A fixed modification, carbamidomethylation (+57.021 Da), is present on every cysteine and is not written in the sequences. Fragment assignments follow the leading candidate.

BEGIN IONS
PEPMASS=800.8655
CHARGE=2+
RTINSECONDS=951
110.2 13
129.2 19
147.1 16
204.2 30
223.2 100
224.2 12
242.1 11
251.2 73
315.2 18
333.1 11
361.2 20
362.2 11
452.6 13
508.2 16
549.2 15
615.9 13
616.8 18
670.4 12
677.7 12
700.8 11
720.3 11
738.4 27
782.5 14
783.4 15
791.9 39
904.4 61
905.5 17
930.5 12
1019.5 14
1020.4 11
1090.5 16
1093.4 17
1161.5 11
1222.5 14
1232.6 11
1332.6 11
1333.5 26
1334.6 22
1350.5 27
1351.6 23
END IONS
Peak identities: 147.1: y_1 +K, 204.2: y_2 +G, 333.1: y_3 +E, 549.2: y_5 +SQ(deam), 1093.4: y_9, 1222.5: y_10 +E, 1350.5: y_11 +Q, 251.2: b_2 +HI, 508.2: b_4 +QE, 738.4: b_6 +TE, 315.2: y_3-H2O, 1332.6: y_11-H2O, 1333.5: y_11-NH3, 361.2: b_3-H2O, 720.3: b_6-H2O, 223.2: a_2, 791.9: precursor-H2O²⁺, 1334.6: y_11-NH3+i, 1351.6: y_11+i
Leading candidate: HIQETEWQSQ(deam)EGK
Assignment confidence: 95%
Mods: deamidation on Q10; Molecular formula: C68H101N19O26; Error: -0.0 ppm; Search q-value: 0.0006; Protein match: SPARC-like protein 1 (SPARCL1, Q14515); Protein's organism: Homo sapiens

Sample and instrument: Species sampled: Homo sapiens. Experimental condition: material: cerebrospinal fluid; clinical group: non-pregnant. The protease here was trypsin. MS/MS on Orbitrap Fusion Lumos, fragmentation by HCD. Fragments were measured at unit resolution, so match them within 0.5 m/z.